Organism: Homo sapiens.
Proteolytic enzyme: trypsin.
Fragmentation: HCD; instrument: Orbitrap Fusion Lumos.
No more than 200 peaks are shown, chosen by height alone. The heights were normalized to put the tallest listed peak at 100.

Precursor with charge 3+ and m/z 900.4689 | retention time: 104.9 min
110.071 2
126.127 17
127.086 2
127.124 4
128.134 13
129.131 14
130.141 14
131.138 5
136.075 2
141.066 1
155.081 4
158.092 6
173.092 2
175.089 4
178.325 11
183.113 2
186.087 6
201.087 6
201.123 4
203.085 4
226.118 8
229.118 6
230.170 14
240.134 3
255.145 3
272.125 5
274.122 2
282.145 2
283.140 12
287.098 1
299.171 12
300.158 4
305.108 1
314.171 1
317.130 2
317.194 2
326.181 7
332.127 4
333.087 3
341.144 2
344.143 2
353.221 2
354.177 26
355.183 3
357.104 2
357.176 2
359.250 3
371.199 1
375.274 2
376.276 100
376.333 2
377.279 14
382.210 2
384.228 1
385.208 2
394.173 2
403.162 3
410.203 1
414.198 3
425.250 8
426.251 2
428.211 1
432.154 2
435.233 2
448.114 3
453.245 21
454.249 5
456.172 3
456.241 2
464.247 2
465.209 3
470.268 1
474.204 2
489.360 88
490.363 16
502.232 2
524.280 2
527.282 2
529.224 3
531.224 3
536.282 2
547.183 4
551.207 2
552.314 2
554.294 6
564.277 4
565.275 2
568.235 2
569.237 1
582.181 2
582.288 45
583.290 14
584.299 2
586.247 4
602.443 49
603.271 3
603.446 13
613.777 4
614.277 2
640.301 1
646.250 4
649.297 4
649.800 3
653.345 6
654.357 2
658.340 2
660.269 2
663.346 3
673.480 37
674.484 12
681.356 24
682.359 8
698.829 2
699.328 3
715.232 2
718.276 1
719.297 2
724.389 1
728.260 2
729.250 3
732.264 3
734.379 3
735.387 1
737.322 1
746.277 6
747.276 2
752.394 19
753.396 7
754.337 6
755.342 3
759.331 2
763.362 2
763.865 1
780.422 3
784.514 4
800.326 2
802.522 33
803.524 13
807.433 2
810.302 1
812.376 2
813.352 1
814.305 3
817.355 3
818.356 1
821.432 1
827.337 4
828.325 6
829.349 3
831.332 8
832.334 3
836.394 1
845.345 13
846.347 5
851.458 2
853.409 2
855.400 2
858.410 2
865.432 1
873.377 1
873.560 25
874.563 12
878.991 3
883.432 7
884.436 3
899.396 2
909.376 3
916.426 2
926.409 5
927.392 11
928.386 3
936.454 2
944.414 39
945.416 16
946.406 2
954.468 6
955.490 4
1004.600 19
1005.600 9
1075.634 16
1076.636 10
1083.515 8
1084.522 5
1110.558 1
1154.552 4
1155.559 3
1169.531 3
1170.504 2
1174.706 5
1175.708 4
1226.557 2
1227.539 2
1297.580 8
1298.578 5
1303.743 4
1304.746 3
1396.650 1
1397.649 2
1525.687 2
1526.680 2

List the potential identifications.
NAIDDGC[+57.0215]VVPGAGAVEVAMAEALIK[+229.1629] (prob. 99%)

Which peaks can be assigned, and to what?
ion	m/z
y1	376.28
y2	489.36
y3	602.44
b9	944.41
y4	673.48
y5	802.52
internal PGAGA	354.18
y6	873.56
internal PGAGAV	453.25
y7	1004.60
reporter ion	126.13
b9 13C	945.42
y2 13C	490.36
y8	1075.63
reporter ion	130.14
reporter ion	129.13
y1 13C	377.28
intact tag	230.17
b8	845.35
reporter ion	128.13
y3 13C	603.45
y5 13C	803.52
b3	299.17
y6 13C	874.56
internal PGAG	283.14
y4 13C	674.48
b9-NH3	927.39
y8 13C	1076.64
y7 13C	1005.60
internal PGA	226.12
b14	1297.58
a2	158.09
b7	746.28
internal ID	229.12
b8-NH3	828.33
b2	186.09
internal AE	201.09
b9-H2O	926.41
b8 13C	846.35
internal PGAGAV 13C	454.25
y9	1174.71
reporter ion	131.14
internal AEA	272.13
b14 13C	1298.58
y10	1303.74
internal AM	203.09
internal AID	300.16
internal AM-CO	175.09
b6	586.25
b8-H2O	827.34
reporter ion	127.12
internal ID-CO	201.12
internal MAE	332.13
y5-H2O	784.51
internal PG	155.08
y9 13C	1175.71
internal AMAE	403.16
b5	529.22
internal DDGC[+57.0215]	448.11
internal PGAGA 13C	355.18
b12	1169.53
y10 13C	1304.75
b4	414.20
y1-NH3	359.25
a8	817.36
internal DGC[+57.0215]	333.09
b7-NH3	729.25
internal GAVE	357.18
internal VVPG	353.22
b16	1525.69
b13	1226.56
b7-H2O	728.26
internal PG-CO	127.09
b6-H2O	568.24
b7 13C	747.28
internal AMA	274.12
internal DGC[+57.0215]V	432.15
internal GC[+57.0215]V	317.13
b16 13C	1526.68
internal AEAL	385.21
b15 13C	1397.65
b3-NH3	282.15
internal AE-CO	173.09
internal IDD	344.14
b6-H2O 13C	569.24
a8 13C	818.36
internal EAL	314.17
b15	1396.65

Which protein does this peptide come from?
T-complex protein 1 subunit zeta (CCT6A, P40227), residues 400 to 424.

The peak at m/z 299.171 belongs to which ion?
The ion observed at m/z 299.171 is b3. It represents the first 3 residues (NAI), charge 1+.